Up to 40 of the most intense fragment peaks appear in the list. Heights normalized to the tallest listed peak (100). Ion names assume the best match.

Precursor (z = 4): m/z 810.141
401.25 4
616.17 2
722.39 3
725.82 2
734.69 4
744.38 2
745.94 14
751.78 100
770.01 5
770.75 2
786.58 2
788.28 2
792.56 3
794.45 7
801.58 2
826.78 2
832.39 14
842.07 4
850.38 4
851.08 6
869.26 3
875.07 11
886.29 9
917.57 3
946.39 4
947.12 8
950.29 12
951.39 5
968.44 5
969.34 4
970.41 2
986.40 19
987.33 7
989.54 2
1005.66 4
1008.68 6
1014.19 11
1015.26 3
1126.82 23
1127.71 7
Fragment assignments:
- y13^2+, 722.39
- y15^2+, 850.38
- y16^2+, 886.29
- y17^2+, 950.29
- y18^2+, 1014.19
- y20^2+, 1126.82
- y20^3+, 751.78
- y23^3+, 832.39
- y24^3+, 875.07
- b5, 401.25
- b7, 616.17
- b8, 744.38
- b11, 986.40
- b16^2+, 770.01
- b11-H2O, 968.44
- b11 isotope, 987.33
Putative IDs:
1. SQGGASQQGGQPQQQAQQAQVTQAQPKEEKS (very high, 99%)
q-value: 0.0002
Neutral mass: 3236.535 Da
Residues whose order the peaks leave open: S1-A5, S6-Q7, G9-Q11, P12-Q13, A19-S31

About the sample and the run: Species listed for the study: Bathymodiolus thermophilus and Bathymodiolus azoricus. Recorded for this sample: material: gill tissue. Proteins were subjected to digestion with trypsin. Expect fragment mass errors of up to 0.5 m/z.